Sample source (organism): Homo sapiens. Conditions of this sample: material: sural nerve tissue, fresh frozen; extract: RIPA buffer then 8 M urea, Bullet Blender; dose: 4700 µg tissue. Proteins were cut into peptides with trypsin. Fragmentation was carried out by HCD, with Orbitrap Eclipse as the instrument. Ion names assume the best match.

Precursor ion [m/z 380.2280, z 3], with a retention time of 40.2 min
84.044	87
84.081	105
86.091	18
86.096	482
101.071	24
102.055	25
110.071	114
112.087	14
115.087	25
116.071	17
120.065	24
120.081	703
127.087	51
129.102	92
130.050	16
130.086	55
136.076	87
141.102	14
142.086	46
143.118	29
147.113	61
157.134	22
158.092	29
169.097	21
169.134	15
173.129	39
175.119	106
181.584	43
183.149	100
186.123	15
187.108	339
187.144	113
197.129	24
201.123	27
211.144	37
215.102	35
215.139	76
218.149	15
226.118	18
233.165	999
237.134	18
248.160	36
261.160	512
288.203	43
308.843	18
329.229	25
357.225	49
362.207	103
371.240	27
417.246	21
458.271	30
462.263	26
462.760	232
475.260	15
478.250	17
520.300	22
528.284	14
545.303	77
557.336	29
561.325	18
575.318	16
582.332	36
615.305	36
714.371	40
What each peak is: Q-NH3 immonium at 84.04 | L/I immonium at 86.10 | Q immonium at 101.07 | R-NH3 immonium at 112.09 | y1-NH3+ at 158.09 | y1+ at 175.12 | y3++ at 186.12 | a3+ at 329.23 | b3+ at 357.23 | y3+ at 371.24 | y4+ at 458.27 | y5+ at 557.34 | b5+ at 582.33
Leading candidate: RSIPQVSPVR - good, 90%
Monoisotopic mass: 1137.6618 Da; Explained intensity: 17%; Cleavages seen: 5 of 9; Taxon: Homo sapiens; Stretches of unproven order: R1-I3, P4-Q5, P8-V9